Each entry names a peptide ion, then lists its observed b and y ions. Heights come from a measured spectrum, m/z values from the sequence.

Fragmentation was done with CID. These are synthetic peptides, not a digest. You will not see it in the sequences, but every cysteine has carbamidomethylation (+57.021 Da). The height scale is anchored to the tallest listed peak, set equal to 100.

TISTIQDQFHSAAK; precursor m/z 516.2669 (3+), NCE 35
147.1128	1	y1
215.1390	100	b2
218.1499	1	y2
257.1426	1	y5 2+
289.1870	1	y3
302.1711	8	b3
330.6768	1	y6 2+
376.2191	3	y4
394.7061	4	y7 2+
403.2187	2	b4
452.2196	6	y8 2+
513.2780	1	y5
516.2489	1	y9 2+
516.3028	1	b5
572.7909	34	y10 2+
586.2908	1	b10 2+
623.3148	54	y11 2+
629.8068	1	b11 2+
660.3464	4	y6
700.8439	6	b13 2+
723.3728	10	y13 2+
759.3883	1	b7
788.4050	3	y7
887.4469	1	b8
903.4319	2	y8
1031.4905	1	y9

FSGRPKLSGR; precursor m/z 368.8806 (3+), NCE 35
160.0899	1	y3 2+
175.1190	1	y1
216.6319	2	y4 2+
224.6188	1	b4 2+
232.1404	1	y2
235.1077	6	b2
273.1452	1	b5 2+
280.6794	1	y5 2+
292.1292	1	b3
319.1725	6	y3
329.2057	2	y6 2+
337.1927	2	b6 2+
393.7347	4	b7 2+
407.2563	1	y7 2+
432.2565	5	y4
435.7670	66	y8 2+
448.2303	1	b4
465.7614	1	b9 2+
479.2831	100	y9 2+
560.3515	1	y5
657.4042	1	y6
673.3780	2	b6
786.4621	1	b7

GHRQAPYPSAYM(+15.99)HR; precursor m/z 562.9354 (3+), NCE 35
175.1190	3	y1
176.0980	1	b3 2+
195.0876	3	b2
230.1103	1	y3 2+
240.1273	2	b4 2+
275.6459	5	b5 2+
311.6419	2	y4 2+
312.1779	5	y2
324.1722	11	b6 2+
347.1605	4	y5 2+
351.1888	2	b3
390.6765	3	y6 2+
405.7039	58	b7 2+
439.2029	100	y7 2+
454.2303	22	b8 2+
459.2133	4	y3
479.2473	5	b4
497.7463	13	b9 2+
520.7346	7	y8 2+
533.2649	30	b10 2+
550.2845	33	b5
569.2609	1	y9 2+
604.7795	2	y10 2+
622.2766	14	y4
647.3372	3	b6
668.8088	8	y11 2+
688.3142	5	b12 2+
693.3137	12	y5
746.8593	9	y12 2+
756.8437	4	b13 2+
780.3458	20	y6
810.4006	58	b7
815.3888	2	y13 2+
877.3985	38	y7
907.4533	1	b8
994.4854	1	b9
1040.4618	2	y8
1137.5146	1	y9
1228.5858	1	b11

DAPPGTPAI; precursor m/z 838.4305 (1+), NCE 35
284.1241	1	b3
300.1918	2	y3
381.1768	1	b4
401.2395	1	y4
438.1983	1	b5
458.2609	1	y5
539.2460	29	b6
555.3137	2	y6
636.2988	1	b7
652.3665	100	y7
707.3359	3	b8
723.4036	1	y8

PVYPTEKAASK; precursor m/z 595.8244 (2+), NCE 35
197.1284	17	b2
234.1448	2	y2
305.1819	1	y3
317.1819	1	y6 2+
360.1918	23	b3
367.7058	1	y7 2+
376.2191	2	y4
408.2185	1	b7 2+
416.2322	6	y8 2+
443.7371	1	b8 2+
457.2445	1	b4
479.2556	1	b9 2+
497.7638	74	y9 2+
504.3140	5	y5
522.7717	1	b10 2+
547.2980	5	y10 2+
558.2922	1	b5
633.3566	2	y6
687.3348	4	b6
734.4043	6	y7
815.4298	2	b7
831.4570	100	y8
886.4669	1	b8
957.5040	5	b9
994.5204	55	y9
1044.5360	5	b10
1093.5887	3	y10

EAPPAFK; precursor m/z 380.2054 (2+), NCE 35
147.1128	5	y1
201.0870	3	b2
280.1656	100	y5 2+
294.1812	9	y2
298.1397	1	b3
315.6841	1	y6 2+
365.2183	17	y3
395.1925	1	b4
462.2711	30	y4
466.2296	1	b5
559.3239	15	y5
613.2980	1	b6
630.3610	1	y6

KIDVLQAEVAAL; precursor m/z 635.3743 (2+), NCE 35
203.1390	5	y2
242.1863	3	b2
274.1761	5	y3
357.2133	1	b3
373.2445	5	y4
449.2556	1	b8 2+
456.2816	13	b4
498.7899	10	b9 2+
502.2871	5	y5
534.3084	31	b10 2+
569.8270	100	b11 2+
573.3243	9	y6
697.4243	13	b6
701.3828	8	y7
768.4614	8	b7
814.4669	7	y8
897.5040	16	b8
913.5353	1	y9
996.5724	19	b9
1028.5623	1	y10
1067.6095	28	b10
1138.6466	8	b11
1141.6464	1	y11

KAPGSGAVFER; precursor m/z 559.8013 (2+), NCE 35
175.1190	1	y1
200.1394	5	b2
297.1921	1	b3
304.1616	1	y2
311.1714	1	y5 2+
354.2136	1	b4
383.1981	1	y7 2+
411.7089	1	y8 2+
441.2456	1	b5
451.2299	15	y3
460.2352	100	y9 2+
495.7538	34	y10 2+
498.2671	1	b6
550.2984	11	y4
569.3042	1	b7
621.3355	1	y5
668.3726	1	b8
678.3569	4	y6
765.3890	4	y7
815.4410	1	b9
822.4105	8	y8
919.4632	62	y9
944.4836	3	b10
990.5003	13	y10

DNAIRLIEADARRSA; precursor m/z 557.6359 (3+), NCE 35
167.0977	1	y3 2+
177.0870	1	y2
230.0771	2	b2
245.1482	21	y4 2+
280.6668	100	y5 2+
285.6534	1	b5 2+
301.1143	1	b3
333.1881	2	y3
338.1803	5	y6 2+
342.1954	1	b6 2+
373.6988	20	y7 2+
398.7374	1	b7 2+
414.1983	1	b4
438.2201	1	y8 2+
463.2587	1	b8 2+
494.7621	1	y9 2+
551.3042	2	y10 2+
556.2908	1	b10 2+
560.3263	1	y5
570.2994	1	b5
629.3547	1	y11 2+
669.8599	1	b12 2+
675.3533	1	y6
683.3835	2	b6
685.8968	1	y12 2+
721.4153	1	y13 2+
746.3904	1	y7
747.9104	1	b13 2+
778.4368	1	y14 2+
791.4265	1	b14 2+
796.4676	1	b7
875.4330	1	y8
925.5101	11	b8
988.5170	1	y9
996.5472	7	b9
1101.6011	1	y10
1111.5742	34	b10
1182.6113	1	b11